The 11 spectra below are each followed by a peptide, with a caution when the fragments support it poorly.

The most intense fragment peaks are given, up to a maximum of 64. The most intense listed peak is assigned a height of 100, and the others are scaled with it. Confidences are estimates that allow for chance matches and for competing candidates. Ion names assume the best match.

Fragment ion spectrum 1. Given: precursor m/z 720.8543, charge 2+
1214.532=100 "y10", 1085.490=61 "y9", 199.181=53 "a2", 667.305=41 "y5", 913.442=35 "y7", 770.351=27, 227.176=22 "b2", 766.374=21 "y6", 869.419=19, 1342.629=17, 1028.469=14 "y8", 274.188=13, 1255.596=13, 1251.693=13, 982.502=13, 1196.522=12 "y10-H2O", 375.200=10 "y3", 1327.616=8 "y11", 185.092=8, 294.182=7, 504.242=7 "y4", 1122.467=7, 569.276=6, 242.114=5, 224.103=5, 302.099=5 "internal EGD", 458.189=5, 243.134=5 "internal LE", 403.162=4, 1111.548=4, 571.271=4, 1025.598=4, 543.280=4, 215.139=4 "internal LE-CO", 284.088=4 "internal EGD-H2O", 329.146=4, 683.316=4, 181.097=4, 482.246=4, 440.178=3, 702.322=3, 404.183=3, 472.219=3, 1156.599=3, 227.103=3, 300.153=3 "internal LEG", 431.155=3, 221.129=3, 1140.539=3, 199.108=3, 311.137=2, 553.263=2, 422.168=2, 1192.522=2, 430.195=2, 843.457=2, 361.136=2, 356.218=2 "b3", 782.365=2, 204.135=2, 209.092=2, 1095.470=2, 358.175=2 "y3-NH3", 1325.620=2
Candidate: LLEGDFVYEAER (99%)
Modified residues: none | Elemental formula: C65H97N15O22 | Order taken from the database: A10-R12

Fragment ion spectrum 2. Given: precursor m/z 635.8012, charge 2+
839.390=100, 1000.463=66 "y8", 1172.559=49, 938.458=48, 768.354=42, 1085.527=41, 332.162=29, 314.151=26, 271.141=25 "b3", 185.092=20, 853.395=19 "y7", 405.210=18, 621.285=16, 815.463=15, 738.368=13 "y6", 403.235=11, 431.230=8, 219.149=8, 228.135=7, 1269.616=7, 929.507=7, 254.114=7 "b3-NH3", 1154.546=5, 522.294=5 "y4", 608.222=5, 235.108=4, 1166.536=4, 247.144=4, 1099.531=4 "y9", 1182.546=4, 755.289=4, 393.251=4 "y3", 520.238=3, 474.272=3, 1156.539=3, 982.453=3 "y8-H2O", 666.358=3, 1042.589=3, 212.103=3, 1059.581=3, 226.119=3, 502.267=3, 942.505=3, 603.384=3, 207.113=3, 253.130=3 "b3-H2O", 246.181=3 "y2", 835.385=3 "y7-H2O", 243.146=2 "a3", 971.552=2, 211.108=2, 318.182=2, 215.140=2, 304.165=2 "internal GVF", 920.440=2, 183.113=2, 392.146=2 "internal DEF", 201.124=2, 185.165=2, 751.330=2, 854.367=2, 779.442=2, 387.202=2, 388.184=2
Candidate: NGVFDTDEFVK (99%)
Modified residues: none | Elemental formula: C57H83N13O20 | Order taken from the database: N1-G2, T6-D7, V10-K11

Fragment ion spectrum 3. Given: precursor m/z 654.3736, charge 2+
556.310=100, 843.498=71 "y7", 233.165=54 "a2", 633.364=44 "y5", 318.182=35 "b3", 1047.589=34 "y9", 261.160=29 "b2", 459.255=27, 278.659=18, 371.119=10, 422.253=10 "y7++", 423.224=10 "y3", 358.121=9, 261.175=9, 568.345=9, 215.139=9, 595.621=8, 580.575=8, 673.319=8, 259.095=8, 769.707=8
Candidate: FLGFPLPIFEK (99%)
Modified residues: none | Elemental formula: C68H98N12O14 | Order taken from the database: F1-L2, P5-L6, P7-I8, F9-K11

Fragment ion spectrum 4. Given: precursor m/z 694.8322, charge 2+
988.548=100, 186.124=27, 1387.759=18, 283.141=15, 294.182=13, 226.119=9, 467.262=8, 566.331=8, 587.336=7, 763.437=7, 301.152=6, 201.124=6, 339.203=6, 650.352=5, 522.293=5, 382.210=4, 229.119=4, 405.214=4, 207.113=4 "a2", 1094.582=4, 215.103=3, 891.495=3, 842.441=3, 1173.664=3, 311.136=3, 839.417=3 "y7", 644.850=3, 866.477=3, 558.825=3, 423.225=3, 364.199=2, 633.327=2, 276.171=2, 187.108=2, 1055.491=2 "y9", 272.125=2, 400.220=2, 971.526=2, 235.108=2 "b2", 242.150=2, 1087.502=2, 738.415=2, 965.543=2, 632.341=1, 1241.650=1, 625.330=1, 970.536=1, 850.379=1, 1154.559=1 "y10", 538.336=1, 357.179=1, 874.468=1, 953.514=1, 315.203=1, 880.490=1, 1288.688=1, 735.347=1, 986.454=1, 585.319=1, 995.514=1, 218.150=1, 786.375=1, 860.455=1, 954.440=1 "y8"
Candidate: SFVTDDIDVYSK (90%)
Modified residues: none | Elemental formula: C62H93N13O23 | Order taken from the database: S1-F2, D6-K12

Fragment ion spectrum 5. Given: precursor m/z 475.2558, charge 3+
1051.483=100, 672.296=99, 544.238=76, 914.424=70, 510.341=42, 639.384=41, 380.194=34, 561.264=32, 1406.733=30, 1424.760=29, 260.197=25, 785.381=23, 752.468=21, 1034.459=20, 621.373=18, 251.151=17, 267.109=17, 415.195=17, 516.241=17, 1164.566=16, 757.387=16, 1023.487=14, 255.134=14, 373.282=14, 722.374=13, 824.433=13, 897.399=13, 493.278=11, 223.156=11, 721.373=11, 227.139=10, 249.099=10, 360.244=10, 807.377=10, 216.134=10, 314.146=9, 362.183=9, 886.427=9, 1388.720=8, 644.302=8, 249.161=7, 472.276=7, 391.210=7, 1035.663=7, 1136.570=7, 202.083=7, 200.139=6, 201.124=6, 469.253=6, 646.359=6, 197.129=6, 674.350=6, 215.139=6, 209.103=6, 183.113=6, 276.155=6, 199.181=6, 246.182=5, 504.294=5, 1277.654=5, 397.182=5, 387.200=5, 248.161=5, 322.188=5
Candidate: none found

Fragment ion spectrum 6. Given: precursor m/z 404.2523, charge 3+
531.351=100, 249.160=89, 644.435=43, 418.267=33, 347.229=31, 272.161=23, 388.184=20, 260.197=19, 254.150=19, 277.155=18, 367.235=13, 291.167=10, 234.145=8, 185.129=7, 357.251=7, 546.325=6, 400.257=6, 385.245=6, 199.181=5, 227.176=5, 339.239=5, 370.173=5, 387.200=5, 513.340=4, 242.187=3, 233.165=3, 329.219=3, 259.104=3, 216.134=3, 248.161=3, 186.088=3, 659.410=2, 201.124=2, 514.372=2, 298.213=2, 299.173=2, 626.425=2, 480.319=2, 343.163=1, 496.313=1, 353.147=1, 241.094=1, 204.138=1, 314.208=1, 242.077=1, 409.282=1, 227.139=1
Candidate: no reliable match

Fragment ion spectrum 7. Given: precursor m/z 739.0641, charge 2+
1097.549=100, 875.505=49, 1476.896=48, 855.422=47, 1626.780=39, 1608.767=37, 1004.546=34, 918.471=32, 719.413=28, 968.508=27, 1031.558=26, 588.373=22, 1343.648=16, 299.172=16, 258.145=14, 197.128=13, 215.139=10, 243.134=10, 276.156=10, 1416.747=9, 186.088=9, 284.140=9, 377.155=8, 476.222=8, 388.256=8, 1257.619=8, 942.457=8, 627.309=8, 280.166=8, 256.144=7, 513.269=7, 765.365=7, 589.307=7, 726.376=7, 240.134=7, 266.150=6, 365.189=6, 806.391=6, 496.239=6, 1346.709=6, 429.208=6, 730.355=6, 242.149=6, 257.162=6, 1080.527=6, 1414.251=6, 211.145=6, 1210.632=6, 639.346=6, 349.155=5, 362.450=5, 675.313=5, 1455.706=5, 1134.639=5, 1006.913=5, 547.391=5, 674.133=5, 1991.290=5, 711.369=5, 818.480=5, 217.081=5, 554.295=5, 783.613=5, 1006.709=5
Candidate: no reliable match

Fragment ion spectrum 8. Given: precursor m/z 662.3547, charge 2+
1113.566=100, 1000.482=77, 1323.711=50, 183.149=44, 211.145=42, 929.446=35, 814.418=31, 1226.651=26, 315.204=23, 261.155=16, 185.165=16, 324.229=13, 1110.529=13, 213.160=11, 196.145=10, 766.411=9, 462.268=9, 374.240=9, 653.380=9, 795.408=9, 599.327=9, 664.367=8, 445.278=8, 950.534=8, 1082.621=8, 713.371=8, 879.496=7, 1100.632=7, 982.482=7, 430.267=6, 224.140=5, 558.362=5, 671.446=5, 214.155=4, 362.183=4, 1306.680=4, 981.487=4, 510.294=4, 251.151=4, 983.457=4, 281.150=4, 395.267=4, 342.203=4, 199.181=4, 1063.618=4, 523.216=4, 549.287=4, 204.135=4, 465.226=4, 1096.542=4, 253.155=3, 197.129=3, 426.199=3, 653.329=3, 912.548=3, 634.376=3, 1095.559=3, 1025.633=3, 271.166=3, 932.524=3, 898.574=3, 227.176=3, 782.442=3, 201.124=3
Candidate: unknown

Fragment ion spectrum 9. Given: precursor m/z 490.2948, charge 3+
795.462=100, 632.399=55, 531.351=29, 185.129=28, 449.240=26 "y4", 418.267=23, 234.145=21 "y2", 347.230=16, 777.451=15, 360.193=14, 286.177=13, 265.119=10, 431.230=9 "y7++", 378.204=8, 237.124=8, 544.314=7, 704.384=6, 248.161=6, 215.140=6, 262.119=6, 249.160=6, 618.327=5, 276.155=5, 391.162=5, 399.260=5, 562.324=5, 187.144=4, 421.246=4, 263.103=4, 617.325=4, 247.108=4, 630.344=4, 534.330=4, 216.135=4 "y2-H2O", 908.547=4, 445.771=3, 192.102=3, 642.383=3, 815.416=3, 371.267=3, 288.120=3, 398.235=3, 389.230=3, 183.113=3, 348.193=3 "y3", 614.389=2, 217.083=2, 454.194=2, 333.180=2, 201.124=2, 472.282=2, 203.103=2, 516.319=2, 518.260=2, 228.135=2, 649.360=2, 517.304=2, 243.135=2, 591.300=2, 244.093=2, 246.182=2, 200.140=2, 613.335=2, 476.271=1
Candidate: LRIKPQRQTNSK (35%)

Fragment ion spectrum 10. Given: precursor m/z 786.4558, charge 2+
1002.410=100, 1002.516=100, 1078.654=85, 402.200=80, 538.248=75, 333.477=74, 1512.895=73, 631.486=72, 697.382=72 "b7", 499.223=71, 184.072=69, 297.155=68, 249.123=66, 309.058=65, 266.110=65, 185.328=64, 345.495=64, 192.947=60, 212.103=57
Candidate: SVSLPNVPTVAYVII (40%)

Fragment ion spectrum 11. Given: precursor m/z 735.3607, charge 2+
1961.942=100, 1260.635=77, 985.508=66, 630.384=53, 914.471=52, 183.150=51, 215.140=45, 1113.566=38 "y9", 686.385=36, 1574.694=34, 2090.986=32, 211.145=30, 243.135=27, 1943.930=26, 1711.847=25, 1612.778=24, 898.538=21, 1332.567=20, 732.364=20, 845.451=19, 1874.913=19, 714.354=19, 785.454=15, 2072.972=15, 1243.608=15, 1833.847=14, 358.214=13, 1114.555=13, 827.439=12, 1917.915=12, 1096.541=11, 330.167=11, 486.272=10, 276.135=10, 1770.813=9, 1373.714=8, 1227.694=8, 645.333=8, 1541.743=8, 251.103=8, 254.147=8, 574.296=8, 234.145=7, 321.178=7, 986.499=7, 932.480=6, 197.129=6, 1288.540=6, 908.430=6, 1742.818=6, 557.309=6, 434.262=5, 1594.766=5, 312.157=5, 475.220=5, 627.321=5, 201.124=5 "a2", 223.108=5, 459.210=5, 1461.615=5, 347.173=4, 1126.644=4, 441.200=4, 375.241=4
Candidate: DIQEHVNTFNPR (40%)

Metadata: The material is from Saccharomyces cerevisiae. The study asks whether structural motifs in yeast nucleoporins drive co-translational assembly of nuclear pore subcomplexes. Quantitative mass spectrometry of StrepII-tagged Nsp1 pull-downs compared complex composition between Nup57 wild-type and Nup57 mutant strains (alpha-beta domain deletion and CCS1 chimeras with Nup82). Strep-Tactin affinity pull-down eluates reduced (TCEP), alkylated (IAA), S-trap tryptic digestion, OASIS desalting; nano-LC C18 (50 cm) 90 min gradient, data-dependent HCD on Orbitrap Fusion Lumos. The protease here was trypsin. The data come from Orbitrap Fusion Lumos. Processing: isotope clusters collapsed and converted to charge 1; other peaks left as measured.